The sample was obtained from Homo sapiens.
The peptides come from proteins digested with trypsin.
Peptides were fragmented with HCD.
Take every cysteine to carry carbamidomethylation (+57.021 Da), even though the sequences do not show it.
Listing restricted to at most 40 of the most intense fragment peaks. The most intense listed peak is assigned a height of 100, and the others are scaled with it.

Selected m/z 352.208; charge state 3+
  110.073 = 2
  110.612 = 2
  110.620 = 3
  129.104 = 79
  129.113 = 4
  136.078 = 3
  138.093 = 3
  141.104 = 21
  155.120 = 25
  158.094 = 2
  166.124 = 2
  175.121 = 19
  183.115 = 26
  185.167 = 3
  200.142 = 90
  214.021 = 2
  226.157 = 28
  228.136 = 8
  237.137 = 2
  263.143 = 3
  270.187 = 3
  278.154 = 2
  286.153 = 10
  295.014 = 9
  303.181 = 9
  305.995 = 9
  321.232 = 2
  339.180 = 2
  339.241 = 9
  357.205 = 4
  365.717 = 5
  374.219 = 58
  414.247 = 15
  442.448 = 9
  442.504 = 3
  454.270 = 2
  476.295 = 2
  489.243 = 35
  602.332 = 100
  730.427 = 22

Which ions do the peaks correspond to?
129.11: imm R, 158.09: y1-NH3, 175.12: y1, 200.14: a2, 226.16: int PK, 228.14: b2, 286.15: y2-NH3, 303.18: y2, 339.24: int IPK, 357.21: y6-NH3^2, 365.72: y6^2, 374.22: y3, 414.25: y7^2, 454.27: int PKLD, 489.24: y4, 602.33: y5, 730.43: y6

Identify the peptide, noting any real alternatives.
NIPKLDAQR (prob. 0.99)

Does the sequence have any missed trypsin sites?
The enzyme failed to cut after K4, giving a count of 1.

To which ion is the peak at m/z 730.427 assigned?
m/z 730.427, ion y6, the last 6 residues (KLDAQR), charge 1+.